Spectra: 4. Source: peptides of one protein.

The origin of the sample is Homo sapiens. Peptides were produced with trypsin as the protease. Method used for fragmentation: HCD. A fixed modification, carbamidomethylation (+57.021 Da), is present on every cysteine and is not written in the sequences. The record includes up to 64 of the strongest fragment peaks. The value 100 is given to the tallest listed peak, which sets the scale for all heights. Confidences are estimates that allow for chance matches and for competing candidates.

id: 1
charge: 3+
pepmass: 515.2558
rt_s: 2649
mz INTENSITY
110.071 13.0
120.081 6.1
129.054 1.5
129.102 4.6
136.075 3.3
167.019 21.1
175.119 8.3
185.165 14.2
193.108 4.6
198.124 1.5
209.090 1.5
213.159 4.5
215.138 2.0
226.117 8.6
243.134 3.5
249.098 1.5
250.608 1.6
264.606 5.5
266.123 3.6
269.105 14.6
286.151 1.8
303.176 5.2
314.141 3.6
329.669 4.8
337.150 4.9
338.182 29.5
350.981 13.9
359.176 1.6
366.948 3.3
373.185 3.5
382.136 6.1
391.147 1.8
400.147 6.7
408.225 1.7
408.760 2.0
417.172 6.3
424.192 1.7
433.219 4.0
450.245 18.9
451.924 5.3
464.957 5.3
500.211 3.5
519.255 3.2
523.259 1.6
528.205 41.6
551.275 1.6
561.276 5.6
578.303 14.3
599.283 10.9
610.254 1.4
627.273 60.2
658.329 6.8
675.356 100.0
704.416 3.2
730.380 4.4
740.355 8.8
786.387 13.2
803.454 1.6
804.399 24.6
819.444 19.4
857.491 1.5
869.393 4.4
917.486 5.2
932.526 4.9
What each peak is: immonium H (110.07); immonium F (120.08); y1 (175.12); internal VI-28 (185.17); internal PQ-28 (198.12); internal VI (213.16); internal IE-28 (215.14); internal PQ (226.12); internal IE (243.13); b4(2+) (264.61); b2 (269.11); y2-17 (286.15); y2 (303.18); b5(2+) (314.14); y5-17(2+) (329.67); y5(2+) (338.18); internal MQV (359.18); internal PQF (373.19); b3-18 (382.14); internal MMQ (391.15); b3 (400.15); y3-17 (433.22); y3 (450.25); a4 (500.21); b4 (528.21); y4-17 (561.28); y4 (578.30); b5 (627.27); y5-17 (658.33); y5 (675.36); b6 (740.36); y6-18 (786.39); y6 (804.40); b7 (869.39); y7 (917.49)
Match: HMMQVIEPQFQR
P(correct): 0.99

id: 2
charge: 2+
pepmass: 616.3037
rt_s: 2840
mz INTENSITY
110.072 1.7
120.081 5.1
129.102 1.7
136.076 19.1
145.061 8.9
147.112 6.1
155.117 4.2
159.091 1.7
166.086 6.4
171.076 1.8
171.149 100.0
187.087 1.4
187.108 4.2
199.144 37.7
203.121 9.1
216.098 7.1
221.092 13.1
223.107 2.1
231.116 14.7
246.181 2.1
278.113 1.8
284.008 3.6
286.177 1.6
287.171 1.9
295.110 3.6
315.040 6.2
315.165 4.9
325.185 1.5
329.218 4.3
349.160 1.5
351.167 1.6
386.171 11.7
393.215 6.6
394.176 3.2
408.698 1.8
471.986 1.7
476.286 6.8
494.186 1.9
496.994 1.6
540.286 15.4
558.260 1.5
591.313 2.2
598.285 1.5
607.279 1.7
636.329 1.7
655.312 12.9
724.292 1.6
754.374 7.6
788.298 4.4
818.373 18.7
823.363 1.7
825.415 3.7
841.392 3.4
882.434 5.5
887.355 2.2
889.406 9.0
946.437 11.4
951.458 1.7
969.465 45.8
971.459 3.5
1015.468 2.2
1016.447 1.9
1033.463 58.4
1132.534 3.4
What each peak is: immonium F (120.08); y1-18 (129.10); immonium Y (136.08); internal SG (145.06); y1 (147.11); a2 (171.15); internal VS (187.11); b2 (199.14); internal SGA (216.10); y2 (246.18); b3 (286.18); internal FM(ox) (295.11); internal VSGA (315.17); b4-18 (325.19); y3-64 (329.22); y3 (393.22); internal FM(ox)V (394.18); y4-64 (476.29); y4 (540.29); y10-17(2+) (558.26); y5-64 (591.31); y5 (655.31); y6-64 (754.37); y6 (818.37); y7-64 (825.42); y8-64 (882.43); y7 (889.41); y8 (946.44); y9-64 (969.47); y9-17 (1016.45); y9 (1033.46); y10 (1132.53)
Match: VVSGAYDFM(ox)VK
P(correct): 0.99

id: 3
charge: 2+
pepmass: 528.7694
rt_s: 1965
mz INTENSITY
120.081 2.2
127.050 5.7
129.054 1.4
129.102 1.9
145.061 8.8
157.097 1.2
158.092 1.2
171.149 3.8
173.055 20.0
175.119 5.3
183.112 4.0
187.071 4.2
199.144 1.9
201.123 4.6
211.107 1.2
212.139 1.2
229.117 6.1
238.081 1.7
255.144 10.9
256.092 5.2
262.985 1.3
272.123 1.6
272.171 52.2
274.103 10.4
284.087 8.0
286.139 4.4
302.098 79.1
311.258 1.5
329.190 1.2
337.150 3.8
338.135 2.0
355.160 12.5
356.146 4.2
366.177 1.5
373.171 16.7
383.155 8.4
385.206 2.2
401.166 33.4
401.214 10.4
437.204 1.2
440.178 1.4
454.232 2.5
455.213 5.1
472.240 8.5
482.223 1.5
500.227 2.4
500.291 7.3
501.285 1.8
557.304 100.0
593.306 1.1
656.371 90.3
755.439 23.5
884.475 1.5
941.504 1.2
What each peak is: internal VG-28 (129.10); a2 (145.06); internal VG (157.10); y1-17 (158.09); internal VV-28 (171.15); b2 (173.06); y1 (175.12); internal GE (187.07); internal VV (199.14); internal EV-28 (201.12); internal EV-18 (211.11); internal EV (229.12); y2-17 (255.14); y2 (272.17); a3 (274.10); b3-18 (284.09); internal GEV (286.14); b3 (302.10); a4 (373.17); b4-18 (383.16); internal GEVV (385.21); b4 (401.17); y3 (401.21); b5-18 (482.22); y5 (557.30); y6 (656.37); y7 (755.44); y8 (884.48); y9 (941.50)
Match: N(deam)GEVVGVEPR
P(correct): 0.99

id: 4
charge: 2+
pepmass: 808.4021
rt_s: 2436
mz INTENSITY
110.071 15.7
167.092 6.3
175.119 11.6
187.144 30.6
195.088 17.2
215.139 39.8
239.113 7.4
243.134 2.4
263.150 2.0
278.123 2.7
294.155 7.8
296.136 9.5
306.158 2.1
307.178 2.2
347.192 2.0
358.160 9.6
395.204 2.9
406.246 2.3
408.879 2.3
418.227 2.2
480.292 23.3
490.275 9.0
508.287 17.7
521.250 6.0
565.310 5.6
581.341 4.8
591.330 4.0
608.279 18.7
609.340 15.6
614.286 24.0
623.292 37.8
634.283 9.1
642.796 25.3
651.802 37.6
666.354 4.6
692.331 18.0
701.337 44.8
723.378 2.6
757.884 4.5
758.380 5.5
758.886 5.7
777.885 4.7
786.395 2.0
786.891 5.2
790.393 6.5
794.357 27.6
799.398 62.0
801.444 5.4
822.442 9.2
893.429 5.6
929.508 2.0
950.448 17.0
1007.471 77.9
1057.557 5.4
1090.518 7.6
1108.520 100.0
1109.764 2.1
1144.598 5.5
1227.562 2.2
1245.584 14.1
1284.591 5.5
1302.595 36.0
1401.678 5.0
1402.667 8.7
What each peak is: immonium H (110.07); internal GH-28 (167.09); y1 (175.12); a2 (187.14); internal GH (195.09); b2 (215.14); internal HT (239.11); internal GHT-18 (278.12); internal VGH (294.16); internal GHT (296.14); y2 (306.16); internal VGHT (395.20); a5 (480.29); b5-18 (490.28); b5 (508.29); y4 (521.25); a6 (581.34); b6-18 (591.33); y5 (608.28); b6 (609.34); y11-18(2+) (614.29); y11(2+) (623.29); y12-18(2+) (642.80); y12(2+) (651.80); b7 (666.35); y13-18(2+) (692.33); y13(2+) (701.34); b8 (723.38); y14(2+) (757.88); y14(2+) iso1 (758.38); y14(2+) iso2 (758.89); y6 (794.36); p-18(2+) (799.40); b9 (822.44); y7 (893.43); y8 (950.45); y9 (1007.47); y10-18 (1090.52); y10 (1108.52); y11-18 (1227.56); y11 (1245.58); y12-18 (1284.59); y12 (1302.60); y13 (1401.68)
Match: TLVGHTGGVWSSQMR
P(correct): 0.99

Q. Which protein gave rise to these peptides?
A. F-box/WD repeat-containing protein 7 (FBXW7, Q969H0).

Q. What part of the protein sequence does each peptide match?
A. NGEVVGVEPR (56-65), HMMQVIEPQFQR (267-278), TLVGHTGGVWSSQMR (416-430), VVSGAYDFMVK (514-524).

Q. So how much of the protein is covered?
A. 48 of the 707 residues, or 7%.